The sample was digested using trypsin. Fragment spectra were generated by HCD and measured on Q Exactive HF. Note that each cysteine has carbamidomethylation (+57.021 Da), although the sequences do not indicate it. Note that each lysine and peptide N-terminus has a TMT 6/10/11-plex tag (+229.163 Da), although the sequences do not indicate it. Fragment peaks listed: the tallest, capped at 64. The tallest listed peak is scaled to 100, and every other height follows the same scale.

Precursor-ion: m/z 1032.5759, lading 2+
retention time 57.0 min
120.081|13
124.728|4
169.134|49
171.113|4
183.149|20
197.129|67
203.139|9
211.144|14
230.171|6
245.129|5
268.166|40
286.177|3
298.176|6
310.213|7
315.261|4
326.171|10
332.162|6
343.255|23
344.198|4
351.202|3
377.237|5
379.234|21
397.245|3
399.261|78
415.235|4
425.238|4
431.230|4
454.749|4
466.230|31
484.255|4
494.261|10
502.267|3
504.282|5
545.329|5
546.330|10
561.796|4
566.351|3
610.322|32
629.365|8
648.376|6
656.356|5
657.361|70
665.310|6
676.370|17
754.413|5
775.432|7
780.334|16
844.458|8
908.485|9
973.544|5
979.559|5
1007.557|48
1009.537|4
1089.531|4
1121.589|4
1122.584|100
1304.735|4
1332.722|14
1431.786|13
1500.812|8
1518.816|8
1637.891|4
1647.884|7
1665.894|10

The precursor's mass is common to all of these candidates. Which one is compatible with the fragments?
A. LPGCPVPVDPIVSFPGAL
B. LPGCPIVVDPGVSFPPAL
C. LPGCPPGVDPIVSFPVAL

Answer: C
Ion matches (b and y): 5 for A, 5 for B and 13 for C.

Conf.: very high
Fragment annotation: y2 = 203.139, y4 = 399.261, y5 = 546.330, b1 = 343.255, b4 = 657.361, b5 = 754.413, b7 = 908.485, b8 = 1007.557, b9 = 1122.584, b11 = 1332.722, b12 = 1431.786, b13 = 1518.816, b14 = 1665.894, b13-H2O = 1500.812, b14-H2O = 1647.884, a1 = 315.261, a4 = 629.365, a8 = 979.559, a14 = 1637.891, internal-PV-CO = 169.134, internal-VA = 171.113, internal-PI-CO = 183.149, internal-PV = 197.129, internal-PI = 211.144, internal-FP = 245.129, internal-PVA = 268.166, internal-PIV = 310.213, internal-DPI = 326.171, internal-SFP = 332.162, internal-FPV = 344.198, internal-PPGV = 351.202, internal-PIVS = 397.245, internal-FPVA = 415.235, internal-VDPI = 425.238, internal-VSFP = 431.230, internal-PPGVD = 466.230, imm F = 120.081, tag ion = 230.171